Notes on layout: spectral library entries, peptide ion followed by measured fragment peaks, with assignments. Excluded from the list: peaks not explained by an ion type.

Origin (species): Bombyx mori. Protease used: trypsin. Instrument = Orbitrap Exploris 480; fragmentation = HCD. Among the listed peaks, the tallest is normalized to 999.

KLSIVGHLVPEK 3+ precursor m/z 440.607
147.113 450 y1
167.093 78 int. GH-CO
173.129 484 int. LS-CO
195.088 95 int. GH
197.130 49 int. VP
199.108 146 int. PE-CO
201.124 261 int. LS
224.176 57 b2-H2O
225.161 56 b2-NH3
227.103 263 int. PE
251.153 46 int. HL
258.146 98 y2-H2O
276.156 135 y2
294.159 55 int. VGH
296.198 111 int. LSI-H2O
308.171 178 int. GHL
312.192 39 b3-NH3
314.207 59 int. LSI
350.221 36 int. HLV
355.199 89 y3-H2O
359.718 173 b7-NH3^2
361.714 131 y6^2
368.229 252 b7^2
373.209 999 y3
390.226 148 y7^2
407.242 277 int. IVGH
416.263 83 b8-NH3^2
424.772 128 b8^2
434.932 72 prec-NH3^3
472.278 210 y4
539.816 102 y10^2
585.360 125 y5
598.394 81 b6
718.428 79 b7-NH3
722.417 47 y6
735.455 188 b7
779.445 254 y7
878.510 159 y8
947.599 66 b9
How sure: 99%

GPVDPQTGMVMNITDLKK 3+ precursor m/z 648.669
155.082 976 b2
226.155 131 a3
254.151 214 b3
275.208 173 y2
312.158 148 int. PVD
327.170 296 int. PQT
369.177 371 b4
388.293 162 y3
564.291 999 y15^3
604.369 504 y5
614.298 148 int. PQTGMV
717.461 188 y6
752.361 313 b8
779.413 102 y14-H2O^2
788.420 262 y14^2
831.498 468 y7
865.383 108 b9-H2O
883.402 352 b9
945.509 118 y8-NH3
962.538 513 y8
982.473 217 b10
1061.611 216 y9
1249.661 211 y11
1350.711 308 y12
How sure: 98%

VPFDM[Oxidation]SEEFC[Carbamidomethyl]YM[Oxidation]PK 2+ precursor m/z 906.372
169.134 420 a2
197.129 421 b2
226.155 203 y2-H2O
244.166 999 y2
327.204 143 y3-CH4SO
344.201 86 b3
391.202 205 y3
459.226 155 b4
554.272 93 y4
714.294 169 y5
797.366 138 y6-CH4SO
824.840 647 y13-CH4SO^2
856.840 422 y13^2
861.364 189 y6
874.376 231 prec-CH4SO^2
926.412 124 y7-CH4SO
951.374 117 b8
990.405 173 y7
1055.454 105 y8-CH4SO
1098.442 68 b9
1119.450 123 y8
1142.487 219 y9-CH4SO
1206.482 248 y9
1258.459 78 b10
1289.515 161 y10-CH4SO
1353.536 65 y10
1404.547 339 y11-CH4SO
1468.551 141 y11
1551.621 271 y12-CH4SO
1615.624 97 y12
How sure: 99%

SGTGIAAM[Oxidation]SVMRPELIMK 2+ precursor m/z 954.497
278.154 95 y2
285.124 112 b4-H2O
303.131 65 b4
388.221 72 a5
391.239 24 y3
416.215 34 b5
459.260 18 a6
469.248 126 b6-H2O
487.257 39 b6
504.326 14 y4
540.279 21 b7-H2O
615.355 999 y5-H2O
714.887 13 y13-CH4SO^2
730.422 25 y6
746.888 19 y13^2
759.376 18 b15^2
886.530 20 y7
922.495 95 prec-CH4SO^2
945.990 15 prec-NH3^2
1017.559 29 y8
1116.631 22 y9
1178.577 25 b12
1203.665 56 y10
1286.703 42 y11-CH4SO
1350.694 28 y11
1357.738 56 y12-CH4SO
1404.677 17 b14
1421.733 37 y12
1428.775 69 y13-CH4SO
1492.772 54 y13
1517.744 16 b15
1566.834 19 b16-CH4SO
1602.834 13 a16
1630.830 28 b16
How sure: 99%

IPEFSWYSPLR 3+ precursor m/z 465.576
157.096 53 int. SP-CO
158.093 72 y1-NH3
159.092 568 imm W
175.119 639 y1
183.150 198 a2
185.092 47 int. SP
193.132 304 y3^2
199.108 154 int. PE-CO
211.145 145 b2
217.098 53 int. FS-H2O
223.108 80 int. YS-CO
227.103 426 int. PE
235.108 932 int. FS
236.649 58 y4^2
246.125 30 int. SW-CO
251.103 36 int. YS
271.177 59 y2-NH3
274.119 51 int. SW
277.120 27 int. EF
288.204 167 y2
322.177 31 b3-H2O
340.188 78 b3
350.150 65 int. WY
367.247 37 y3-H2O
368.230 133 y3-NH3
374.172 258 int. PEF
385.257 884 y3
455.268 71 y4-NH3
459.261 29 a4
461.204 153 int. PEFS
472.289 999 y4
487.255 55 b4
546.294 30 a5
556.276 71 b5-H2O
574.286 83 b5
617.344 108 y5-H2O
635.353 384 y5
732.375 118 a6
742.355 47 b6-H2O
760.372 49 b6
803.424 32 y6-H2O
890.453 36 y7-H2O
908.466 27 y7
1055.534 35 y8
How sure: 99%

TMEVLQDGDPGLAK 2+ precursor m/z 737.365
201.124 212 y2-NH3
205.101 486 a2
218.150 118 y2
233.096 410 b2
242.152 65 int. GLA
268.166 79 int. PGL
339.205 85 int. PGLA
360.162 49 int. MEV
362.138 550 b3
433.216 43 a4
461.207 144 b4
485.310 999 y5
657.363 116 y7
772.386 240 y8
882.435 48 y9-H2O
883.421 174 y9-NH3
900.444 165 y9
1013.529 271 y10
1112.596 113 y11
1223.633 77 y12-H2O
1241.640 77 y12
How sure: 99%